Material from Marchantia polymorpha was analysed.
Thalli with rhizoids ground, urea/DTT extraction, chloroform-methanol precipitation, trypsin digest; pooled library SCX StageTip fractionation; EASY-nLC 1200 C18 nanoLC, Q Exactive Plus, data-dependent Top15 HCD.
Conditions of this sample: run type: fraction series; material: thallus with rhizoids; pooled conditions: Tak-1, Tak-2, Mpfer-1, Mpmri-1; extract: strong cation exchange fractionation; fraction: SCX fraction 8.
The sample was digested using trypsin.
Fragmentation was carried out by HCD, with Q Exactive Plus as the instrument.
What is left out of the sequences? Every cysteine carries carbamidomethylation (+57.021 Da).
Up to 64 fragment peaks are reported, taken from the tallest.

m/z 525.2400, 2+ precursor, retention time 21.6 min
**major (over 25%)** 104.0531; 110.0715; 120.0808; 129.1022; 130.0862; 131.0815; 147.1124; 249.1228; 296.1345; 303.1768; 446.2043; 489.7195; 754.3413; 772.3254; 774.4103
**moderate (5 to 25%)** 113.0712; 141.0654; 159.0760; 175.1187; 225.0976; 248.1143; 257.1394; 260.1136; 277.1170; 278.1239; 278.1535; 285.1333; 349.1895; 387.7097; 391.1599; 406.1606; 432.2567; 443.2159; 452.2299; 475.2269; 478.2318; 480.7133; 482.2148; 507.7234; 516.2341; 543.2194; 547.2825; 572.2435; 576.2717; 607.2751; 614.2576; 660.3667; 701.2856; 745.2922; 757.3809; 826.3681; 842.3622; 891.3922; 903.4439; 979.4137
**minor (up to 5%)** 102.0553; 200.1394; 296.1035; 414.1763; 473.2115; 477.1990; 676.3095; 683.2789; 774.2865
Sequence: ASHFEEAMK
Est. probability: 99%
Alternatives: nothing close
Mods: none; Chemical formula: C45H68N12O15S; Mass error: +0.6 ppm; Share of listed intensity explained: 67%; Cleavages seen: 8 of 8; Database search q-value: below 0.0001; Neutral mass: 1048.465 Da; Residues whose order the peaks leave open: none
Peak identities: 102.0553 is immonium E, 104.0531 is immonium M, 110.0715 is immonium H, 120.0808 is immonium F, 129.1022 is y1-H2O+, 130.0862 is y1-NH3+, 131.0815 is a2+, 141.0654 is b2-H2O+, 147.1124 is y1+, 159.0760 is b2+, 225.0976 is internal-SH, 257.1394 is internal-HF-CO, 278.1239 is b3-H2O+, 278.1535 is y2+, 285.1333 is internal-HF, 296.1345 is b3+, 349.1895 is y3+, 406.1606 is internal-FEE, 414.1763 is internal-HFE, 446.2043 is y7++, 477.1990 is internal-FEEA, 478.2318 is y4+, 480.7133 is y8-H2O++, 489.7195 is y8++, 516.2341 is precursor-H2O++, 543.2194 is internal-HFEE, 572.2435 is b5+, 607.2751 is y5+, 683.2789 is b6-H2O+, 701.2856 is b6+, 754.3413 is y6+, 772.3254 is b7+, 891.3922 is y7+
Probable second peptide in the scan: FENIDKER, charge 2, m/z 525.76; its peaks: 175.1187 is y1+, 277.1170 is b2+, 391.1599 is b3+, 432.2567 is y3+, 547.2825 is y4+, 660.3667 is y5+, 774.4103 is y6+